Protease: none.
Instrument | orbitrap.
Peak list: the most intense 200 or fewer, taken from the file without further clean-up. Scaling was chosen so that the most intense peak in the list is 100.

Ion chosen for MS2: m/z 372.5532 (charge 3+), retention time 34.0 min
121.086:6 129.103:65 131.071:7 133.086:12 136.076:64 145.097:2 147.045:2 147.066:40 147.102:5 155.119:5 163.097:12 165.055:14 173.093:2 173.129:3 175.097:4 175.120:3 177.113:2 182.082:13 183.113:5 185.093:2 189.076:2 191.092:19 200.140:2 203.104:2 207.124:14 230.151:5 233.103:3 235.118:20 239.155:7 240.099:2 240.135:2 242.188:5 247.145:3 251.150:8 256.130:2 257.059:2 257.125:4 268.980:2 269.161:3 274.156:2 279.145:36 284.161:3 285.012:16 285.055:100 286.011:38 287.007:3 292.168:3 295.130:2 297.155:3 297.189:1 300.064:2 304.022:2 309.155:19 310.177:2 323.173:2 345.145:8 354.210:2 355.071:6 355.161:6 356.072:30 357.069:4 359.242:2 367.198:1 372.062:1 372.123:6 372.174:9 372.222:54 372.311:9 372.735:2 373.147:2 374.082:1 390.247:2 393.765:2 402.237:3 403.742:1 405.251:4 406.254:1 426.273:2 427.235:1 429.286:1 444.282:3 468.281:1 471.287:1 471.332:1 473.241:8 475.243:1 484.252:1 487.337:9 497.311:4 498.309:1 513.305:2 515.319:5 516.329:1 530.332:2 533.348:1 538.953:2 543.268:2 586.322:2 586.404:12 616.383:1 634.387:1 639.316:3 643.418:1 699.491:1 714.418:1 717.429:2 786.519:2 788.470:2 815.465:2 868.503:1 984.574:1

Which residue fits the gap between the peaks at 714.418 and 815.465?
The gap amounts to 101.047; the matching residue is threonine (T) at residue mass 101.048.

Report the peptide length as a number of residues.
9 residues long.

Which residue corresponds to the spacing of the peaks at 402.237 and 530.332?
The distance between the peaks is 128.095, which fits the residue mass of lysine (K), 128.095.

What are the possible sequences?
* KATTKIKYY - 0.99

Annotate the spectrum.
136.076 imm(Y), 182.082 y1, 183.113 b2-NH3, 200.140 b2, 284.161 b3-NH3, 345.145 y2, 402.237 b4, 473.241 y3, 513.305 b5-NH3, 530.332 b5, 586.322 y4, 643.418 b6, 714.418 y5, 815.465 y6

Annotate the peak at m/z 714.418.
That peak, m/z 714.418, is y5: the last 5 residues (KIKYY), charge 1+.

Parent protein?
B-cell scaffold protein with ankyrin repeats (BANK1, Q8NDB2), residues 272 to 280.